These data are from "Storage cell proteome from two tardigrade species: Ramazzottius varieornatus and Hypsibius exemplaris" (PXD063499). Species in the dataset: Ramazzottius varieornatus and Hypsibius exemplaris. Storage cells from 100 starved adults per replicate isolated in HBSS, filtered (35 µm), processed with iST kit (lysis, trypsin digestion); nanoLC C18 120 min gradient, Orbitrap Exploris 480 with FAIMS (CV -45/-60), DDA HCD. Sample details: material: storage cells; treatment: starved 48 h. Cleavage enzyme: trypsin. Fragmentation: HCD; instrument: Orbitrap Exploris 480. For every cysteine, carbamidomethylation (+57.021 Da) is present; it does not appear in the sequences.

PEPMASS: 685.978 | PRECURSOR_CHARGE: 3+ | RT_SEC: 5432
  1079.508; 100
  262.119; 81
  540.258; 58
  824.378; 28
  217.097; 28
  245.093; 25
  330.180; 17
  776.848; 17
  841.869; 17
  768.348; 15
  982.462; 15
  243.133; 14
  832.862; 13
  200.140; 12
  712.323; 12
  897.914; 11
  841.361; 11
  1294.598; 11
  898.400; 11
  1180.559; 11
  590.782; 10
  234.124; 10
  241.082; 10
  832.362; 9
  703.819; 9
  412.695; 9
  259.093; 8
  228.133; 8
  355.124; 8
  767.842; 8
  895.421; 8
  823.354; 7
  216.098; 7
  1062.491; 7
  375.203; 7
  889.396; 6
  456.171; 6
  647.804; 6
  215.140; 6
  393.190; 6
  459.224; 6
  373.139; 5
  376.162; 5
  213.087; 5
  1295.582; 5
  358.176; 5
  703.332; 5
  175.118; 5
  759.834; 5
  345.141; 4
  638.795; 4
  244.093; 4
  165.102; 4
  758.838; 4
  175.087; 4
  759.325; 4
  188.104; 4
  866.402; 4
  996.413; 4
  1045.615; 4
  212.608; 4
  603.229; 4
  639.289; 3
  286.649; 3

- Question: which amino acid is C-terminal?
  The residue is arginine (R).

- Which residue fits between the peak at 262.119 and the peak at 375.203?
  Gap: 113.084 | Match: leucine or isoleucine (L/I) | Residue mass: 113.084

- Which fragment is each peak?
  175.12: y1; 188.10: int. NT-CO; 200.14: int. NL-CO; 215.14: int. LE-CO; 216.10: int. NT; 228.13: int. NL; 234.12: a2; 241.08: int. EE-H2O; 243.13: int. LE; 244.09: int. EN; 245.09: b2-NH3; 259.09: int. EE; 262.12: b2; 345.14: int. ENT; 355.12: int. EEN-H2O; 358.18: b3-NH3; 373.14: int. EEN; 375.20: b3; 376.16: y2-NH3; 393.19: y2; 412.70: y5^2; 540.26: y3; 590.78: y9^2; 638.80: y10-H2O^2; 639.29: y10-NH3^2; 647.80: y10^2; 703.82: y11-NH3^2; 712.32: y11^2; 758.84: b13^2; 767.84: y12-H2O^2; 776.85: y12^2; 824.38: y5; 832.36: b14^2; 832.86: y13-NH3^2; 841.36: y13^2; 841.87: y13^2 13C; 889.40: y14-NH3^2; 895.42: y6; 897.91: y14^2; 982.46: y7; 1062.49: y8-NH3; 1079.51: y8; 1180.56: y9; 1294.60: y10

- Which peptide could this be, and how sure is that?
  FNLEEENTPSAHFFW[Dioxidation]R - high, 90%